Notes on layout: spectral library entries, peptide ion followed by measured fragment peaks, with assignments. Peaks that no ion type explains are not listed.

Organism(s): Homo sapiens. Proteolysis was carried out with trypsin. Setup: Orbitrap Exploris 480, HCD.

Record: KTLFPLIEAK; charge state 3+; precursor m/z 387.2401
120.081	999	immonium F
129.102	427	y1-H2O+
130.086	167	y1-NH3+
147.113	354	y1+
183.149	156	int PL-CO
200.139	100	y2-H2O+
211.144	156	int PL
215.139	165	int TL
218.150	720	y2+
243.134	195	int IE
325.222	68	b3-H2O+
329.182	432	y3-H2O+
335.710	137	y6++
343.234	213	b3+
347.192	295	y3+
362.206	63	int TLF
460.276	598	y4+
472.291	150	b4-H2O+
490.302	780	b4+
559.360	61	a5+
573.360	245	y5+
587.353	113	b5+
670.412	142	y6+
672.446	38	a6+
682.430	17	b6-H2O+
700.439	94	b6+
Confidence: 99%

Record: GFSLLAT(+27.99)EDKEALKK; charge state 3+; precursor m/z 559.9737
120.081	812	immonium F
129.102	462	y1-H2O+
130.086	137	y1-NH3+
147.113	290	y1+
173.128	236	int SL-CO
177.102	999	a2+
201.123	238	int SL
205.097	234	b2+
274.118	94	b3-H2O+
275.208	107	y2+
292.128	89	b3+
314.170	20	int LAT(+27.99)
314.207	77	int SLL
358.736	22	y6++
387.202	43	b4-H2O+
459.327	51	y4+
536.287	108	y9-H2O++
580.812	177	y10++
637.355	322	y11++
693.894	45	y12++
694.395	62	y12++ isotope
716.465	62	y6+
737.413	258	y13++
831.496	42	y7+
960.533	43	y8+
1071.567	94	y9-H2O+
1089.584	82	y9+
1160.615	201	y10+
1273.700	50	y11+
Confidence: 90%